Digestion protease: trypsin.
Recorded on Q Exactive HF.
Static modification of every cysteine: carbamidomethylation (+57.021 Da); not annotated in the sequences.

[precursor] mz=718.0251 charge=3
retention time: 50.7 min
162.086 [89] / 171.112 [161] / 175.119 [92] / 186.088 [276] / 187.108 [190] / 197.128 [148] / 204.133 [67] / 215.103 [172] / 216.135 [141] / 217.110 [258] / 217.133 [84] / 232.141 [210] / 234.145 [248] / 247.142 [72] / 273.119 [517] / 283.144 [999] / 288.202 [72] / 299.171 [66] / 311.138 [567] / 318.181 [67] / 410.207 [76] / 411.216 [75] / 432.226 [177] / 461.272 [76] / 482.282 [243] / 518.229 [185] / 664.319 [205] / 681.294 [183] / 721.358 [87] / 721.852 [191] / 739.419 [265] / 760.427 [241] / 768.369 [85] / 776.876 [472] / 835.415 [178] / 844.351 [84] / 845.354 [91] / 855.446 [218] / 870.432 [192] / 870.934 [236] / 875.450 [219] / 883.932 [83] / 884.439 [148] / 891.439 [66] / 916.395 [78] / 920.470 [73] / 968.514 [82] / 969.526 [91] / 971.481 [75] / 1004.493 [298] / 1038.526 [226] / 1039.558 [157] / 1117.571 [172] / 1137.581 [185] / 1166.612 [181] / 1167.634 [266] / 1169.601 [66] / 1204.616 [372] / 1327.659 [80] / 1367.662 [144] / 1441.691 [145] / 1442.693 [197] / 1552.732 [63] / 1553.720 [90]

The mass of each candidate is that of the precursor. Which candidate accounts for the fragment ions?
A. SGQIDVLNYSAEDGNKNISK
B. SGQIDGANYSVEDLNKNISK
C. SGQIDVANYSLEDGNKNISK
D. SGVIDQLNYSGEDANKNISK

Option C, SGQIDVANYSLEDGNKNISK. Match counts for b and y ions: 9 for A, 5 for B, 12 for C and 5 for D.

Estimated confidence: 99%
Annotated peaks:
216.14	y2-H2O
234.15	y2
273.12	b3
299.17	int(GQI)
461.27	y4
760.43	y7
768.37	y14-NH3^2
776.88	y14^2
875.45	y8
883.93	y16^2
884.44	y16^2 isotope
1004.49	y9
1117.57	y10
1204.62	y11
1367.66	y12
1552.73	y14
Looks chimeric with: YFVAVQNCGAALDKEGHLR/3 at m/z 716.69, with y1 175.12, y2 288.20, b2 311.14, b3 410.21, y4 482.28, y6 739.42, y11 1166.61